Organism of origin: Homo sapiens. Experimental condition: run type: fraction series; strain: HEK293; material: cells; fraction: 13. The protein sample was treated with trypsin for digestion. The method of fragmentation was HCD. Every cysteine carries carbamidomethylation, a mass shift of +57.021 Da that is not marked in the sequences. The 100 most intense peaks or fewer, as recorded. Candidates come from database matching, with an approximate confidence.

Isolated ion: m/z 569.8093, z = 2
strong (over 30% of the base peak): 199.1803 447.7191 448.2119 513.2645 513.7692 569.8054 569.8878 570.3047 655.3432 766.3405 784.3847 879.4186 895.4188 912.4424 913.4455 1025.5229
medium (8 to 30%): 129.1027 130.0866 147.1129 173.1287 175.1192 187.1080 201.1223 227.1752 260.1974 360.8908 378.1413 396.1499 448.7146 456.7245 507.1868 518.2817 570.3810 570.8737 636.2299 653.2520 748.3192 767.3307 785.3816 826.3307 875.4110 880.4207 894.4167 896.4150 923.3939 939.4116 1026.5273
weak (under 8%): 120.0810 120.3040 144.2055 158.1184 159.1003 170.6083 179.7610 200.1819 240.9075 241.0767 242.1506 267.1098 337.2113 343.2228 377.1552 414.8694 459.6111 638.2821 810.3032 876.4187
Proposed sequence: ILQEHEQ(deam)IK
Probability: 99%
Mods: deamidation on Q7 | Molecular formula: C50H83N13O17 | Theoretical neutral mass: 1137.6030 Da | Error: +0.9 ppm | Intensity explained: 72% | Taxon: Homo sapiens | Observed mass: 1137.604 Da
Fragment annotation: 129.10: y1-H2O+, 130.09: y1-NH3+, 147.11: y1+, 199.18: a2+, 200.18: a2+ M+1, 227.18: b2+, 242.15: LQ internal, 260.20: y2+, 267.11: EH internal, 378.14: EHE-H2O internal, 396.15: EHE internal, 447.72: y7-H2O++, 448.21: y7-NH3++, 448.71: y7-NH3++ M+1, 456.72: y7++, 513.26: y8++, 513.77: y8++ M+1, 518.28: y4+, 569.81: precursor++, 570.30: precursor++ M+1, 655.34: y5+, 784.38: y6+, 785.38: y6+ M+1, 879.42: b7+, 880.42: b7+ M+1, 895.42: y7-NH3+, 896.42: y7-NH3+ M+1, 912.44: y7+, 913.45: y7+ M+1, 1025.52: y8+, 1026.53: y8+ M+1